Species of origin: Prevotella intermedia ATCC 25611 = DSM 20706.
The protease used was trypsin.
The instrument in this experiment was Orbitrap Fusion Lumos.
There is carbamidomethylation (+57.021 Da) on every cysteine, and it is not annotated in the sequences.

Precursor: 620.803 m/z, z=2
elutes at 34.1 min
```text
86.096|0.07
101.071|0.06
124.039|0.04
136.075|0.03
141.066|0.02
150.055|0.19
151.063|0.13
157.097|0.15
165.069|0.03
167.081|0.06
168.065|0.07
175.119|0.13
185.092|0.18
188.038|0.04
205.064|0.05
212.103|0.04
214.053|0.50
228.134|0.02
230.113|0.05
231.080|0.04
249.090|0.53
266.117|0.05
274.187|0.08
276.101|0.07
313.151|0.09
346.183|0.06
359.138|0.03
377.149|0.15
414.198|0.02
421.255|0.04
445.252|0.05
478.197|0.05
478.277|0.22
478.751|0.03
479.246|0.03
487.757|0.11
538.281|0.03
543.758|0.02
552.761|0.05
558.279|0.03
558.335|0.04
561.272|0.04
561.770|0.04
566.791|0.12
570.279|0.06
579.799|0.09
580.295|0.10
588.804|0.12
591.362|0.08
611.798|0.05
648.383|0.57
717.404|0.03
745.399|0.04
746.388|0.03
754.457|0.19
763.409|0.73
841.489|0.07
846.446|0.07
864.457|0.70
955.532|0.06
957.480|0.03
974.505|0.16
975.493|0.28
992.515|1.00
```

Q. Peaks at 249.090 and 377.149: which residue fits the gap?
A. The separation is 128.059, consistent with glutamine (Q) at residue mass 128.059.

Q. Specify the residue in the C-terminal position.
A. It is arginine (R).

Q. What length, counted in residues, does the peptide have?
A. It has 11 residues.

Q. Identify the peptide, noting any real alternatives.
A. TM[Oxidation]QTN[Deamidated]GLGFVR
Match probability: 99%

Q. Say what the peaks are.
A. immonium L/I 86.096, immonium Q 101.071, y1 175.119, b2-CH4SO 185.092, internal QT-H2O 212.103, internal GLG 228.134, internal QT 230.113, b2-H2O 231.080, b2 249.090, y2 274.187, internal M[Oxidation]Q 276.101, b3-CH4SO 313.151, b3-H2O 359.138, b3 377.149, b4-CH4SO 414.198, y3 421.255, b4 478.197, y4 478.277, y9-H2O++ 487.757, y10-CH4SO++ 538.281, y10-H2O++ 561.272, y10-NH3++ 561.770, y10++ 570.279, prec-CH4SO++ 588.804, y5 591.362, prec-H2O++ 611.798, y6 648.383, y7-NH3 746.388, y7 763.409, y8-H2O 846.446, y8 864.457, y9-H2O 974.505, y9-NH3 975.493, y9 992.515

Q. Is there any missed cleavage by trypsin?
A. No missed sites.